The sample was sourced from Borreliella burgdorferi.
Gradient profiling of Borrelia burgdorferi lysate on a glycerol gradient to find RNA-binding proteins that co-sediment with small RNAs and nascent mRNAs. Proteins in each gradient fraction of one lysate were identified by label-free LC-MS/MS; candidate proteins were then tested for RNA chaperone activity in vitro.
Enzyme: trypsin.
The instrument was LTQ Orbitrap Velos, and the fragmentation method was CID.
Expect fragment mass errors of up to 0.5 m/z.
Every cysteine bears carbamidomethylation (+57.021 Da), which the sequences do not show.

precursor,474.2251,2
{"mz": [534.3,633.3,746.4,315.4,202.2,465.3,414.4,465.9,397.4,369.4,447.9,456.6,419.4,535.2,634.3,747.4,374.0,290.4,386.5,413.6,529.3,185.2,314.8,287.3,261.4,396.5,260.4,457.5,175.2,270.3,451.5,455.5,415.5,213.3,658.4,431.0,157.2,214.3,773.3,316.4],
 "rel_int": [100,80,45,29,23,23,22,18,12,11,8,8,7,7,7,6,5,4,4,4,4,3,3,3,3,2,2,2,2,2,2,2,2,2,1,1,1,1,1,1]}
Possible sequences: {"SNLVDEDR": "99%"}
Monoisotopic mass: 946.4356 Da
Precursor error: +0.1 ppm
Share of listed intensity explained: 83%
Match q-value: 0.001
Protein's organism: Borreliella burgdorferi
Neutral mass: 946.436 Da
Residues whose order the peaks leave open: S1-N2
Peak assignments: {"175.2": "y1", "185.2": "b2-NH3", "202.2": "b2", "287.3": "a3", "290.4": "y2", "315.4": "b3", "374.0": "y6^2+", "397.4": "b4-NH3", "414.4": "b4", "415.5": "b4 iso1", "419.4": "y3", "465.3": "parent-H2O^2+", "529.3": "b5", "534.3": "y4", "535.2": "y4 iso1", "633.3": "y5", "634.3": "y5 iso1", "658.4": "b6", "746.4": "y6", "747.4": "y6 iso1"}